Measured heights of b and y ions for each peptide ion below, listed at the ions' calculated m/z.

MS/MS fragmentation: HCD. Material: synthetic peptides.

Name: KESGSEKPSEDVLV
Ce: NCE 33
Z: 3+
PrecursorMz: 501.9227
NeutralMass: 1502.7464
m_z: [118.0863, 587.7648, 637.2990, 231.1703, 623.8117, 530.2513, 746.3679, 618.2729, 258.1448, 173.0921, 489.2303, 693.8410, 345.1768, 551.7850, 1059.4952, 465.7300, 402.1983, 1174.5222, 1273.5907, 422.2140]
rel_int: [100.00, 79.74, 34.84, 20.00, 18.31, 14.82, 11.57, 9.63, 5.33, 5.26, 3.90, 3.60, 3.40, 2.08, 1.65, 1.60, 1.45, 1.32, 0.98, 0.86]
ann: ["y1", "b11++", "b12++", "y2", "y12++", "b10++", "b7", "b6", "b2", "b3++", "b5", "b13++", "b3", "y10++", "b10", "b9++", "b4", "b11", "b12", "b8++"]

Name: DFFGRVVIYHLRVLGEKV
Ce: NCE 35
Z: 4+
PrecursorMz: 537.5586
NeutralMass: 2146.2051
m_z: [629.0439, 580.0211, 118.0863, 411.2189, 263.1026, 607.3562, 525.8246, 246.1812, 663.8983, 722.3621, 432.2453, 361.6847, 858.4908, 678.0667, 934.5145, 713.4324, 951.5229, 457.2951, 350.8855, 312.1505, 545.3293, 442.9346, 800.4988, 762.9667, 913.5829, 1097.5779, 375.2238, 634.6843]
rel_int: [100.00, 27.78, 25.88, 20.81, 20.29, 20.09, 18.46, 16.91, 13.87, 8.78, 7.50, 5.82, 5.80, 5.55, 5.10, 4.99, 4.28, 3.81, 2.90, 2.79, 2.55, 2.54, 2.49, 2.46, 2.43, 2.08, 1.74, 1.70]
ann: ["y16+++", "y15+++", "y1", "b7++", "b2", "y10++", "y9++", "y2", "y11++", "b6", "y4", "b6++", "b14++", "y17+++", "b8", "y12++", "b16++", "y8++", "y9+++", "b5++", "y5", "y11+++", "y7", "y13++", "y8", "b9", "y3", "b16+++"]

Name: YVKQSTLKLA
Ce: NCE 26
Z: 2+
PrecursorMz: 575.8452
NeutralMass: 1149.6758
m_z: [531.3213, 444.7793, 888.5513, 820.4564, 203.1390, 948.5513, 474.7793, 263.1390, 760.4564, 331.2340, 632.3978, 494.3135, 519.2925, 707.3723, 444.3181, 606.3246, 545.3657, 987.6197]
rel_int: [100.00, 61.28, 47.85, 39.72, 28.52, 28.34, 27.73, 26.22, 22.80, 15.64, 15.64, 12.44, 10.29, 5.70, 4.22, 3.90, 3.59, 2.56]
ann: ["b9++", "y8++", "y8", "b7", "y2", "b8", "b8++", "b2", "y7", "y3", "y6", "y9++", "b4", "b6", "y4", "b5", "y5", "y9"]

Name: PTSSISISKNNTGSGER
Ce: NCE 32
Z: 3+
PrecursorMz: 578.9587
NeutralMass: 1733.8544
m_z: [768.8843, 819.4081, 625.3102, 834.3701, 199.1077, 573.2878, 505.2365, 525.2521, 1049.4971, 725.3682, 606.2842, 720.3271, 681.8522, 581.7942, 373.1718, 481.7361, 181.0951, 175.1190, 962.4650, 1249.6132, 286.1397, 486.2558, 448.2150, 1162.5811, 716.3574, 565.2960, 508.2746, 901.4989, 361.1830, 773.4039, 686.3719, 615.8199, 304.1616, 417.6887]
rel_int: [100.00, 73.73, 66.99, 42.75, 41.46, 34.13, 33.86, 28.93, 26.44, 25.76, 21.69, 21.09, 20.12, 13.02, 12.99, 10.96, 10.57, 9.79, 9.64, 8.72, 7.60, 6.57, 5.56, 4.90, 4.85, 3.65, 2.61, 2.51, 2.00, 1.54, 1.50, 1.47, 0.95, 0.93]
ann: ["y15++", "y16++", "y12++", "y8", "b2", "b6", "y5", "y10++", "y10", "y14++", "y6", "y7", "y13++", "y11++", "b4", "y9++", "y3++", "y1", "y9", "y12", "b3", "b5", "y4", "y11", "b15++", "b11++", "b10++", "b9", "y3", "b8", "b7", "b12++", "y2", "y8++"]

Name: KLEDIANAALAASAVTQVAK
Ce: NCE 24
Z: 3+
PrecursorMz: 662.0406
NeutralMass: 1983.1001
m_z: [803.4622, 926.4942, 555.8113, 520.2928, 874.4993, 645.3930, 463.7507, 945.5364, 716.4301, 428.2322, 546.3246, 591.3299, 1039.5782, 855.4570, 1058.6205, 445.2769, 928.5098, 218.1499, 784.4199, 1110.6154, 634.8459, 147.1128, 317.2183, 670.3644, 670.3770, 392.7136, 599.3399, 529.8138, 473.2718, 770.4225, 719.8986, 402.2347, 1181.6525, 883.9860, 437.7533, 919.5045, 371.2289, 1129.6576, 486.2558, 1339.7216, 335.6921]
rel_int: [100.00, 98.54, 88.77, 84.33, 83.79, 71.14, 67.68, 58.40, 56.45, 48.44, 37.26, 30.18, 29.17, 26.81, 17.00, 15.89, 15.71, 15.61, 13.12, 12.74, 11.58, 10.40, 8.99, 8.40, 8.40, 8.28, 7.04, 7.01, 6.20, 5.92, 5.80, 5.66, 4.67, 4.28, 3.65, 2.51, 2.41, 1.92, 1.91, 1.69, 1.47]
ann: ["y8", "b9", "b11++", "b10++", "y9", "y6", "b9++", "y10", "y7", "b8++", "y5", "b12++", "b10", "b8", "y11", "y4", "y19++", "y2", "b7", "b11", "b13++", "y1", "y3", "b14++", "b6", "b7++", "b5", "y11++", "y10++", "b16++", "b15++", "y8++", "b12", "b18++", "y9++", "b19++", "b3", "y12", "b4", "b14", "b6++"]

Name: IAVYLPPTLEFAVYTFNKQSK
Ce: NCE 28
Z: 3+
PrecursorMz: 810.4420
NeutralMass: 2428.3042
m_z: [935.4909, 185.1284, 992.0330, 284.1969, 447.2602, 1073.5646, 886.9645, 560.3442, 1015.5208, 1123.0988, 1158.6173, 852.4574, 147.1128]
rel_int: [100.00, 14.65, 12.78, 10.86, 10.21, 8.74, 4.17, 3.60, 2.76, 2.58, 1.65, 1.06, 0.96]
ann: ["y16++", "b2", "y17++", "b3", "b4", "y18++", "y15++", "b5", "y8", "y19++", "y20++", "y7", "y1"]

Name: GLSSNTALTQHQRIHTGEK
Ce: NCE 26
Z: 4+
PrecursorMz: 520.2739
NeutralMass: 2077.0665
m_z: [636.6609, 759.9104, 724.3918, 607.6503, 171.1128, 578.6396, 810.4343, 667.8499, 867.4557, 540.6252, 601.6467, 553.2967, 617.3260, 258.1448, 506.9427, 147.1128, 483.2637, 484.7672, 445.5690, 434.2245, 910.9717, 459.2198, 369.2002, 560.2675]
rel_int: [100.00, 24.74, 23.94, 18.35, 17.31, 16.71, 16.56, 14.94, 12.37, 7.85, 6.73, 4.59, 4.29, 3.78, 2.78, 2.27, 2.26, 1.46, 1.32, 1.27, 0.59, 0.53, 0.46, 0.34]
ann: ["y17+++", "y13++", "y12++", "y16+++", "b2", "y15+++", "y14++", "y11++", "y15++", "y14+++", "b17+++", "y9++", "y10++", "b3", "y13+++", "y1", "y12+++", "y8++", "y11+++", "y4", "y16++", "b5", "y9+++", "b6"]

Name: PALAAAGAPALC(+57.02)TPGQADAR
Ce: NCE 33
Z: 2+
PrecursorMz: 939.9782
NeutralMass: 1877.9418
m_z: [1256.6052, 282.1812, 1384.6638, 169.0972, 246.1561, 353.2183, 552.3140, 424.2554, 714.3529, 1455.7009, 623.3511, 975.4313, 1327.6423, 495.2926, 1526.7380, 815.4006, 1088.5153, 1159.5525, 1597.7751, 628.8062, 175.1190, 361.1830, 432.2201, 720.4039, 617.3002, 1165.6034, 904.5251, 791.4410]
rel_int: [100.00, 34.28, 31.25, 27.22, 26.12, 25.59, 20.83, 19.25, 18.99, 18.05, 13.21, 12.73, 10.42, 9.90, 9.36, 6.40, 6.40, 4.41, 4.35, 4.20, 2.79, 2.57, 1.83, 1.39, 0.86, 0.75, 0.63, 0.50]
ann: ["y12", "b3", "y14", "b2", "y2", "b4", "b7", "b5", "y7", "y15", "b8", "y9", "y13", "b6", "y16", "y8", "y10", "y11", "y17", "y12++", "y1", "y3", "y4", "b9", "y6", "b13", "b11", "b10"]

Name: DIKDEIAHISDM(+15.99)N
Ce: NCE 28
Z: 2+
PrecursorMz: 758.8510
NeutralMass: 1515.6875
m_z: [644.7955, 1160.4888, 1035.5470, 701.3376, 922.4629, 803.3352, 732.2981, 619.3066, 482.1552, 692.8243, 280.0962, 595.2392, 472.2402, 1122.5790, 916.4193, 714.3668, 1045.4619, 785.4039, 601.2828, 1237.6060, 461.7351, 1288.5837, 395.1231, 561.7931, 229.1183, 518.2771, 357.2133, 133.0608]
rel_int: [100.00, 73.34, 66.31, 54.10, 49.00, 46.68, 44.63, 40.60, 38.26, 38.18, 36.60, 31.47, 28.49, 22.12, 20.67, 20.35, 19.31, 18.74, 18.23, 17.53, 16.70, 16.65, 15.21, 11.11, 11.00, 7.45, 6.80, 1.86]
ann: ["y11++", "y10", "b9", "y12++", "b8", "y7", "y6", "b11++", "y4", "b12++", "y2", "y5", "b4", "b10", "y8", "b6", "y9", "b7", "b5", "b11", "b8++", "y11", "y3", "b10++", "b2", "b9++", "b3", "y1"]

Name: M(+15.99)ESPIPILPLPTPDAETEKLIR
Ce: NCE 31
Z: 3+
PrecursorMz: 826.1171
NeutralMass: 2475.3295
m_z: [685.3698, 277.0853, 364.1173, 790.4381, 1369.7322, 586.3195, 952.0486, 574.2542, 1579.8690, 846.9802, 1171.6317, 897.4750, 784.3909, 959.5520, 461.1701, 175.1190, 741.9117, 759.4723, 1057.1169, 529.3820, 636.8433, 1272.6794, 480.2797, 1482.8163, 671.3069, 1100.6331, 888.5149, 1107.6118, 1074.5790, 1008.5906, 401.2871, 288.2030, 537.7931, 1692.9530, 380.2398, 994.5278, 658.4246]
rel_int: [100.00, 89.99, 84.77, 82.76, 79.44, 76.32, 61.57, 51.61, 47.46, 40.89, 40.50, 27.44, 24.65, 12.65, 11.96, 8.73, 8.44, 7.48, 7.14, 6.89, 6.75, 6.39, 5.82, 4.97, 4.56, 4.51, 4.36, 4.02, 3.74, 3.40, 2.98, 2.76, 2.30, 2.25, 1.95, 1.65, 1.59]
ann: ["y12++", "b2", "b3", "y14++", "y12", "y10++", "y17++", "b5", "y14", "y15++", "y10", "b8", "b7", "y8", "b4", "y1", "y13++", "y6", "y19++", "y4", "y11++", "y11", "y8++", "y13", "b6", "y20++", "y7", "b10", "y9", "y18++", "y3", "y2", "y9++", "y15", "y6++", "b9", "y5"]

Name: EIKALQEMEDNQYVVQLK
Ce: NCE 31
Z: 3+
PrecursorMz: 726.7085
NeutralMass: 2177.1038
m_z: [749.4556, 487.3239, 586.3923, 388.2554, 260.1969, 371.2289, 147.1128, 812.4512, 1106.5841, 1235.6266, 877.5142, 683.4086, 555.3501, 1187.5613, 715.3350, 991.5571, 943.4918, 1072.5343, 243.1339, 594.2842, 1301.6042, 651.3057, 968.4958, 1366.6671, 683.8372, 406.7292, 244.1656]
rel_int: [100.00, 99.51, 94.63, 52.39, 45.53, 39.70, 34.77, 30.49, 28.86, 18.46, 18.29, 16.63, 14.97, 14.39, 14.31, 13.65, 10.58, 10.02, 8.82, 6.33, 5.51, 5.44, 5.26, 3.60, 3.53, 3.07, 2.89]
ann: ["y6", "y4", "y5", "y3", "y2", "b3", "y1", "b7", "y9", "y10", "y7", "b6", "b5", "b10", "b12++", "y8", "b8", "b9", "b2", "b10++", "b11", "b11++", "y16++", "y11", "y11++", "b7++", "y4++"]

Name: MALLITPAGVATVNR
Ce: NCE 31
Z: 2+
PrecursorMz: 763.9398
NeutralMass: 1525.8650
m_z: [884.4948, 985.5425, 316.1689, 1098.6266, 203.0849, 429.2530, 1211.7107, 175.1190, 716.4050, 560.3151, 787.4421, 442.7511, 542.3371, 643.3848, 493.2749]
rel_int: [100.00, 75.34, 69.04, 53.66, 31.71, 27.81, 12.11, 9.58, 6.20, 6.04, 4.92, 4.58, 3.91, 2.71, 2.51]
ann: ["y9", "y10", "b3", "y11", "b2", "b4", "y12", "y1", "y7", "y5", "y8", "y9++", "b5", "b6", "y10++"]